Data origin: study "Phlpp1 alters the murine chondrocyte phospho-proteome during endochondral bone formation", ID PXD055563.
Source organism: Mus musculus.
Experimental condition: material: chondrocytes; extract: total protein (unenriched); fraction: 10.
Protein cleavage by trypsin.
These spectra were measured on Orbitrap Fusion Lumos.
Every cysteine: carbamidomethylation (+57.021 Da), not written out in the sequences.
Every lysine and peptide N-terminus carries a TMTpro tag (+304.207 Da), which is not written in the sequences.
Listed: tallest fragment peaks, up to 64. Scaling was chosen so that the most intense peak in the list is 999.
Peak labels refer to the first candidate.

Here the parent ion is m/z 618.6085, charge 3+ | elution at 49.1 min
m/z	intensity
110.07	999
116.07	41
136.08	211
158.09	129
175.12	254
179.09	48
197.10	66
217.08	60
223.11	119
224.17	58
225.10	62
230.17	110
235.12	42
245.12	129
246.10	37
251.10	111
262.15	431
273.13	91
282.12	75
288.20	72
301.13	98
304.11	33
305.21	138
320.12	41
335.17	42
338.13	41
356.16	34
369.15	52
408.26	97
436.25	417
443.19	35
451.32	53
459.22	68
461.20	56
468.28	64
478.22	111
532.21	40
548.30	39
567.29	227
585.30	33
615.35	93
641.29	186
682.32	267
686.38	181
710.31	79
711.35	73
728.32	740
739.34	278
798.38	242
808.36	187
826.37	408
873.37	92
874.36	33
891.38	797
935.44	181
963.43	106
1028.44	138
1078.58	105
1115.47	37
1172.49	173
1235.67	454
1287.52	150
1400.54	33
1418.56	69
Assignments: 110.07 H immonium | 136.08 Y immonium | 158.09 y1-NH3 | 175.12 y1 | 197.10 int SH-CO | 217.08 int SE | 223.11 int YS-CO | 225.10 int SH | 245.12 y2-NH3 | 251.10 int YS | 262.15 y2 | 273.13 int HY-CO | 282.12 int GSH | 301.13 int HY | 304.11 int SES | 305.21 whole tag | 320.12 int SYS-H2O | 338.13 int SYS | 408.26 a1 | 436.25 b1 | 461.20 y4-NH3 | 478.22 y4 | 567.29 b2 | 641.29 y5 | 682.32 b3 | 710.31 y6-H2O | 711.35 a4 | 728.32 y6 | 739.34 b4 | 798.38 a5 | 808.36 b5-H2O | 826.37 b5 | 873.37 y7-H2O | 874.36 y7-NH3 | 891.38 y7 | 935.44 a6 | 963.43 b6 | 1028.44 y8 | 1115.47 y9 | 1172.49 y10 | 1287.52 y11 | 1400.54 y12-H2O | 1418.56 y12
Peptide matches:
1. MMN[+0.9840]GSHYSYSESR (99%)
Mods: deamidation on N3
Calculated monoisotopic mass: 1852.8045 Da
Intensity explained: 83%
Bond coverage: 11 of 12
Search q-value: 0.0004
Protein: Parkinson disease protein 7 homolog (Park7, Q99LX0)
Protein positions: 133-145
Measured neutral mass: 1852.804 Da
Residues whose order the peaks leave open: S10-E11